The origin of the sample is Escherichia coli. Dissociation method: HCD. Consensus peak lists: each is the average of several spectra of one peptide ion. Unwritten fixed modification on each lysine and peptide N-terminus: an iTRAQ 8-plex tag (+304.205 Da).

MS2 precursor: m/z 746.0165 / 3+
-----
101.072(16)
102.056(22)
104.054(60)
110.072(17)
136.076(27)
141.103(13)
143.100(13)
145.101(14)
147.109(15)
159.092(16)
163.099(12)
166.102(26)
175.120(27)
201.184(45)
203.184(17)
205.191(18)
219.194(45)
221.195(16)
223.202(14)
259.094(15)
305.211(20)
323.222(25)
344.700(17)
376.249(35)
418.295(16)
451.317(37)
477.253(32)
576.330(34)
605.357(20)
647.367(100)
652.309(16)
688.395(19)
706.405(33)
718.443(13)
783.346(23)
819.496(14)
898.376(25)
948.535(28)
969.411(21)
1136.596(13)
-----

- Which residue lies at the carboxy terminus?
  Arginine (R).

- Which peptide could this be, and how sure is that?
  ATQTIEMGMADMSENFR
Confidence: firm, 99%
Competing matches: none

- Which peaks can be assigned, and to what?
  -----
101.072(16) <Q immonium>
102.056(22) <E immonium>
104.054(60) <M immonium>
110.072(17) <unassigned>
136.076(27) <unassigned>
141.103(13) <unassigned>
143.100(13) <unassigned>
145.101(14) <unassigned>
147.109(15) <unassigned>
159.092(16) <unassigned>
163.099(12) <unassigned>
166.102(26) <unassigned>
175.120(27) <y1>
201.184(45) <unassigned>
203.184(17) <unassigned>
205.191(18) <unassigned>
219.194(45) <unassigned>
221.195(16) <unassigned>
223.202(14) <unassigned>
259.094(15) <unassigned>
305.211(20) <whole tag>
323.222(25) <unassigned>
344.700(17) <unassigned>
376.249(35) <b1>
418.295(16) <unassigned>
451.317(37) <unassigned>
477.253(32) <unassigned>
576.330(34) <unassigned>
605.357(20) <b3>
647.367(100) <unassigned>
652.309(16) <y5>
688.395(19) <b4-H2O>
706.405(33) <b4>
718.443(13) <unassigned>
783.346(23) <y6>
819.496(14) <b5>
898.376(25) <y7>
948.535(28) <b6>
969.411(21) <y8>
1136.596(13) <b8>
-----

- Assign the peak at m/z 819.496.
  m/z 819.496: b5, the first 5 residues (ATQTI), charge 1+.

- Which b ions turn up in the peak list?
  b1, b3, b4, b5, b6 and b8.

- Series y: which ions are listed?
  y1, y5, y6, y7 and y8.

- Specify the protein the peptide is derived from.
  Phosphomethylpyrimidine synthase (thiC, P30136), residues 602 to 618.